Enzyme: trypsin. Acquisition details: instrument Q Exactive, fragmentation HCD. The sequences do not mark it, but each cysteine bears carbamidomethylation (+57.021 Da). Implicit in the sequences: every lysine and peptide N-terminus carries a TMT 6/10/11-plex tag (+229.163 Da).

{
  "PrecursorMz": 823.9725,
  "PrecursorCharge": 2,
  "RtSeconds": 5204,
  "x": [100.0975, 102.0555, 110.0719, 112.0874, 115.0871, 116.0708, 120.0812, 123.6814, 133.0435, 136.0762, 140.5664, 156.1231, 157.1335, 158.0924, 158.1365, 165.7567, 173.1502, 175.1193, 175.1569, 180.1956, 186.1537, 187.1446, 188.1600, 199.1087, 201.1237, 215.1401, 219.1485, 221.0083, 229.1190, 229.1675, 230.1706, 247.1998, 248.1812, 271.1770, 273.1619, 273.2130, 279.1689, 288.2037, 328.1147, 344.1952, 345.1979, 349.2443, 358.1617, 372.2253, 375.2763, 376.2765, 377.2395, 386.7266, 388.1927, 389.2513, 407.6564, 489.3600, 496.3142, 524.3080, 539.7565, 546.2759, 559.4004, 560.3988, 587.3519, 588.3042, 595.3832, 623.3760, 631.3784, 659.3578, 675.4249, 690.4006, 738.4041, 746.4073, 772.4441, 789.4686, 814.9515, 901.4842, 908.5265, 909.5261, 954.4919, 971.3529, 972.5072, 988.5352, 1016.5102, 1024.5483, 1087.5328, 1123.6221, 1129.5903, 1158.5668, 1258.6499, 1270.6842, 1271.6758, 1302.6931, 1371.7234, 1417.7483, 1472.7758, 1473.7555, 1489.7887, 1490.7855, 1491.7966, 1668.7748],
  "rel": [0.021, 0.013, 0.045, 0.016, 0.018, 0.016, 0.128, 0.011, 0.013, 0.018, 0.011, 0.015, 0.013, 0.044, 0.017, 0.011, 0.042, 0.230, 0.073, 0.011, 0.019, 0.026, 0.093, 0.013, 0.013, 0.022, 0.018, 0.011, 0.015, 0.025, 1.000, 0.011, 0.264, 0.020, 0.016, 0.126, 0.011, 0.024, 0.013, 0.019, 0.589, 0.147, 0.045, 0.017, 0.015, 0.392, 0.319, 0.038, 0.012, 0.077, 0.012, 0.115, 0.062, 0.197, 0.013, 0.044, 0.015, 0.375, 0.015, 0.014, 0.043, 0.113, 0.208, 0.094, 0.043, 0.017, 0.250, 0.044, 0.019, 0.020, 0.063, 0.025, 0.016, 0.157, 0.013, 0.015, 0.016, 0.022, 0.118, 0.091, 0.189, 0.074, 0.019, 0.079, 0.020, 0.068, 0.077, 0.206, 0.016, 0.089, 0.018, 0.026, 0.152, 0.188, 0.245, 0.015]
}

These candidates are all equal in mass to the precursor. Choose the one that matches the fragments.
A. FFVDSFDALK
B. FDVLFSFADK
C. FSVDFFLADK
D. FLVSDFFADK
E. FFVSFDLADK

Candidate A. Compare the matched b and y ions: 15 for A, 4 for B, 6 for C, 4 for D and 10 for E.

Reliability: 0.90
Fragment ions: intact tag = 230.1706, y1 = 376.2765, y3 = 560.3988, b1 = 377.2395, b4 = 738.4041, b2 = 524.3080, b7 = 1087.5328, y6 = 909.5261, a1 = 349.2443, immonium F = 120.0812, y2 = 489.3600, b3 = 623.3760, y7 = 1024.5483, b8 = 1158.5668, y8 = 1123.6221, y9 = 1270.6842, a2 = 496.3142, a3 = 595.3832, y4 = 675.4249, b6 = 972.5072, b6-H2O = 954.4919